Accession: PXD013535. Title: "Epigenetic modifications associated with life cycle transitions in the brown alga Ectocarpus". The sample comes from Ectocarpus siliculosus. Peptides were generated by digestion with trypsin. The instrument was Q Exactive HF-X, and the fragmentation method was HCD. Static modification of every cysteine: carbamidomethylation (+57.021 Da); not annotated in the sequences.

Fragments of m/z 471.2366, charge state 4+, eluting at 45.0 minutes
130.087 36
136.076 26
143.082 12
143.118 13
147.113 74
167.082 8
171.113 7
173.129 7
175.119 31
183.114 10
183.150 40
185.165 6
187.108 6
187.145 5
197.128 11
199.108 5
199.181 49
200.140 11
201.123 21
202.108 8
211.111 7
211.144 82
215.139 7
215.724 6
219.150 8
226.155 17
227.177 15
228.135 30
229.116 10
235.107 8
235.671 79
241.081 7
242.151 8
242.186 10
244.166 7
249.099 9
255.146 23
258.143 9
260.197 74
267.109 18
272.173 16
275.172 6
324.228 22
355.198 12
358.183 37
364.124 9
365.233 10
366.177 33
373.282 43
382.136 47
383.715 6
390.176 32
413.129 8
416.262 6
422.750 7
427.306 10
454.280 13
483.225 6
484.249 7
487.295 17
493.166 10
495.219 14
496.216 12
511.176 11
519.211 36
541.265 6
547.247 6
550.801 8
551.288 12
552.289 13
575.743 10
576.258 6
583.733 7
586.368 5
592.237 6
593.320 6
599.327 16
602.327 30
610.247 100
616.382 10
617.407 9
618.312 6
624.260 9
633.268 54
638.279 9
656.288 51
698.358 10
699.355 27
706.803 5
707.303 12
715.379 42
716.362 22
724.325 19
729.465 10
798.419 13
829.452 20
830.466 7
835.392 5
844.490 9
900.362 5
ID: VEHEDPKEEGDFPLIK (very high)
PTMs: none; Intensity explained: 42%; Backbone bonds with an ion: 12 of 15; Source protein: Mercuric reductase A (Esi_0098_0083, D7G9I3); Precursor neutral mass: 1880.917 Da
Annotated peaks: b5 (610.25); y4^2+ (235.67); y2 (260.20); y1 (147.11); b11^2+ (633.27); int(PKEEGD) (656.29); int(HED) (382.14); y3 (373.28); y1-17 (130.09); b3 (366.18); int(PLI) (324.23); a2 (201.12); b4 (495.22); b6 (707.30); int(PKE) (355.20); int(EHED) (511.18); b2 (229.12); y2-18 (242.19); b11-18^2+ (624.26); y5 (617.41); int(HED-18) (364.12); b2-18 (211.11); b9^2+ (547.25); int(PKEEG) (541.27); b5-18 (592.24); b12^2+ (706.80); b7 (835.39); y3^2+ (187.15)